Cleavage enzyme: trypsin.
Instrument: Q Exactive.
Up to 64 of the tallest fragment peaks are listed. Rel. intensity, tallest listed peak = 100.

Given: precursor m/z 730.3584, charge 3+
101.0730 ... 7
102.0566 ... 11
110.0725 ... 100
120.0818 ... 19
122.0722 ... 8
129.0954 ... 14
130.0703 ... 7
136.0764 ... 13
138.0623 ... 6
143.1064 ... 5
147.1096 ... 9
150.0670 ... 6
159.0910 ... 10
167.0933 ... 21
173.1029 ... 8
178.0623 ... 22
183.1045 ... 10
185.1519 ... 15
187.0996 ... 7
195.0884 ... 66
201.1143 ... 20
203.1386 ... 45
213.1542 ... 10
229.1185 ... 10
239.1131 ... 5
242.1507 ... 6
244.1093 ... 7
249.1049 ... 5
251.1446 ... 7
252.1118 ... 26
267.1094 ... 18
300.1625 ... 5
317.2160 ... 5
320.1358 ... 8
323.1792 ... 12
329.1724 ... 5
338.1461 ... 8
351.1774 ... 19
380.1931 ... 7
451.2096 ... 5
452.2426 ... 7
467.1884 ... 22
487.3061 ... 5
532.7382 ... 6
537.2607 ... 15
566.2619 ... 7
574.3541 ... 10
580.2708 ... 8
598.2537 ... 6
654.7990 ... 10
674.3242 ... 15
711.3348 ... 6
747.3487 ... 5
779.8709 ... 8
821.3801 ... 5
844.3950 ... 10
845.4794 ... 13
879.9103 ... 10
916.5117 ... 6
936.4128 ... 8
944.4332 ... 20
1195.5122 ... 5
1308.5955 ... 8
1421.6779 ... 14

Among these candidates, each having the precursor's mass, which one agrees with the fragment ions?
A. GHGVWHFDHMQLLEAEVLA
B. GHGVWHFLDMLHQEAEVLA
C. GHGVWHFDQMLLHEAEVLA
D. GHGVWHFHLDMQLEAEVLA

C, GHGVWHFDQMLLHEAEVLA. b and y ions that find a matching peak: 12 for A, 11 for B, 19 for C and 11 for D.

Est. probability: 99%
What each peak is: 203.1386 [y2], 195.0884 [b2], 252.1118 [b3], 351.1774 [b4], 537.2607 [b5], 674.3242 [b6], 821.3801 [b7], 936.4128 [b8], 532.7382 [b9^2], 1195.5122 [b10], 598.2537 [b10^2], 1308.5955 [b11], 654.7990 [b11^2], 1421.6779 [b12], 711.3348 [b12^2], 779.8709 [b13^2], 844.3950 [b14^2], 879.9103 [b15^2], 944.4332 [b16^2], 167.0933 [a2], 229.1185 [int. EV], 239.1131 [int. HE-CO], 267.1094 [int. HE], 320.1358 [int. HEA-H2O], 338.1461 [int. HEA], 380.1931 [int. LHE], 467.1884 [int. HEAE], 102.0566 [imm E], 110.0725 [imm H], 120.0818 [imm F], 159.0910 [imm W]